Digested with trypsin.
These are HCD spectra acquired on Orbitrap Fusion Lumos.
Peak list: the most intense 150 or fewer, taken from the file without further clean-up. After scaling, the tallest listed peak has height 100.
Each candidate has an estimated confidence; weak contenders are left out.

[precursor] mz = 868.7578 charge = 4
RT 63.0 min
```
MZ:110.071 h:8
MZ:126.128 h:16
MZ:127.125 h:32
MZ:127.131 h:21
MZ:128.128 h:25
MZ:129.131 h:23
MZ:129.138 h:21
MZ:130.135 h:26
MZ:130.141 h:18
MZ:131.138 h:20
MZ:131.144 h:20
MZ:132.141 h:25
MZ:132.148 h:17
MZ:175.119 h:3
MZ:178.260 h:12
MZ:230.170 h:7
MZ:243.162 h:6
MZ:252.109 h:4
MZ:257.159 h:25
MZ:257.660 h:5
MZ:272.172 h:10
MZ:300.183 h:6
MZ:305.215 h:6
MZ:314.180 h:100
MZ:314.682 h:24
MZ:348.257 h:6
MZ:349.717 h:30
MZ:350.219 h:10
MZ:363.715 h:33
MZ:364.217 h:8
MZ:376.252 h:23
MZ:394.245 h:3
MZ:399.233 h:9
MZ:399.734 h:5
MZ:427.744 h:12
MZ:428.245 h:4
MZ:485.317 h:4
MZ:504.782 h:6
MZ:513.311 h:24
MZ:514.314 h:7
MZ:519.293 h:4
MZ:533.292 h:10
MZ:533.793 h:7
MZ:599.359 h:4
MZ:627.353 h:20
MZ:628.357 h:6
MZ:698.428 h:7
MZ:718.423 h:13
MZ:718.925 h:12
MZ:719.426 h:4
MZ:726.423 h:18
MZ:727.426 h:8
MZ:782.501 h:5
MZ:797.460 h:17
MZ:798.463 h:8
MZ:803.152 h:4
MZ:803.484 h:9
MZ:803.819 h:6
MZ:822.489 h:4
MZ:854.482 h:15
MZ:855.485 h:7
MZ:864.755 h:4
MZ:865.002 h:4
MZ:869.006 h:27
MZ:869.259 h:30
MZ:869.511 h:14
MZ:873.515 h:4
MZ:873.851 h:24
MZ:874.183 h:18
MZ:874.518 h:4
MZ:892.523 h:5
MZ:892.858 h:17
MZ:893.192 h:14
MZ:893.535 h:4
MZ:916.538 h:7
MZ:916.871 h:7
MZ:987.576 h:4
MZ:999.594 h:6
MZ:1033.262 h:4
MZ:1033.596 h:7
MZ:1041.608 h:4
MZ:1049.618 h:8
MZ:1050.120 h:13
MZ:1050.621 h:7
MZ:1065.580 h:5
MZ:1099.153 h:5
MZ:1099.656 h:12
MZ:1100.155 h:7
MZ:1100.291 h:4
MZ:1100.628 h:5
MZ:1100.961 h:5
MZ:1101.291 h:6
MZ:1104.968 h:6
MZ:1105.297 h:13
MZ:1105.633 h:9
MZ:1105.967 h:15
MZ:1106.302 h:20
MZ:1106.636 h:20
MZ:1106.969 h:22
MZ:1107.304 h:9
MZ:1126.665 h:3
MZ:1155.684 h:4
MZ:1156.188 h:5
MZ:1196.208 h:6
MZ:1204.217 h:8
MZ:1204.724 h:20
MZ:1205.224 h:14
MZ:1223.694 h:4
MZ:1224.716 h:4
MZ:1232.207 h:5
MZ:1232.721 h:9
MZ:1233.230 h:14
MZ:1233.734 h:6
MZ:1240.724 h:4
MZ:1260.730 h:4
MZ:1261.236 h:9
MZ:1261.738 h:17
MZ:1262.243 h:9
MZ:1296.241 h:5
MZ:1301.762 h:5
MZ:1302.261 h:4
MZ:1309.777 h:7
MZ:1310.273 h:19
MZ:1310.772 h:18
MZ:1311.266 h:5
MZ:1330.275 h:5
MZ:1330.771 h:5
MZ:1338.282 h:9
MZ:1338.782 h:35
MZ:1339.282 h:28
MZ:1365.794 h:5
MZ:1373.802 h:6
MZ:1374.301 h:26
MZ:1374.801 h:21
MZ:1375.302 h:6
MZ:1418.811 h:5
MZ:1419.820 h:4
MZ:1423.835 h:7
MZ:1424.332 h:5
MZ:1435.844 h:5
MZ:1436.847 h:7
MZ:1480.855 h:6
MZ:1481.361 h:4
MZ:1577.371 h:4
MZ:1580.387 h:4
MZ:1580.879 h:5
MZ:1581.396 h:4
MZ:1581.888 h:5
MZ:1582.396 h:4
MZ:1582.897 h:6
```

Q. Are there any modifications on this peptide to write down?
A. Yes. Mods: a TMTpro tag on the N-terminus and a TMTpro tag on K14.

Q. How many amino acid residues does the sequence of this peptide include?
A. It contains 27 residues.

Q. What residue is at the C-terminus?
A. R (arginine).

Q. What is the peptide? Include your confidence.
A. [TMTpro]-AHNVAGPGGPIVTK[TMTpro]EPVTVQEILQRPR (confidence 99%)

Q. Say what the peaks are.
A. y1 at 175.12; y2 at 272.17; y6 at 782.50; y11 at 1338.78; y12 at 1435.84; y12++ at 718.42; y15++ at 1049.62; y16++ at 1099.15; y18++ at 1204.22; y18+++ at 803.15; y20++ at 1261.24; y21++ at 1309.78; y21+++ at 873.52; y22++ at 1338.28; y22+++ at 892.52; y23++ at 1373.80; b1 at 376.25; b2 at 513.31; b2++ at 257.16; b3 at 627.35; b3++ at 314.18; b4 at 726.42; b4++ at 363.72; b5 at 797.46; b5++ at 399.23; b6 at 854.48; b6++ at 427.74; b8++ at 504.78; b9 at 1065.58; b9++ at 533.29; y12-NH3 at 1418.81; a1 at 348.26; a2 at 485.32; a3 at 599.36; a4 at 698.43; int. HN at 252.11; imm. H at 110.07; whole tag at 305.22; tag reporter at 126.13; tag reporter at 127.13; tag reporter at 127.13; tag reporter at 128.13; tag reporter at 129.13; tag reporter at 129.14; tag reporter at 130.14; tag reporter at 130.14; tag reporter at 131.14; tag reporter at 131.14; tag reporter at 132.14; tag reporter at 132.15; b2++ M+1 at 257.66; b3++ M+1 at 314.68; b4++ M+1 at 364.22; b5++ M+1 at 399.73; b6++ M+1 at 428.25; b2 M+1 at 514.31; b9++ M+1 at 533.79; b3 M+1 at 628.36; y12++ M+1 at 718.93; y12++ M+2 at 719.43; b4 M+1 at 727.43; b5 M+1 at 798.46; y18+++ M+1 at 803.48; y18+++ M+2 at 803.82; b6 M+1 at 855.49; y15++ M+1 at 1050.12; y15++ M+2 at 1050.62; y16++ M+1 at 1099.66; y16++ M+2 at 1100.16; y18++ M+1 at 1204.72; y18++ M+2 at 1205.22; y20++ M+1 at 1261.74; y20++ M+2 at 1262.24; y21++ M+1 at 1310.27; y21++ M+2 at 1310.77; y21++ M+3 at 1311.27; y12-NH3 M+1 at 1419.82; y12 M+1 at 1436.85

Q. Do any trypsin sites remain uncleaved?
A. 1, namely after K14.

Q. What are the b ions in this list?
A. b1, b2, b3, b4, b5, b6, b8 and b9.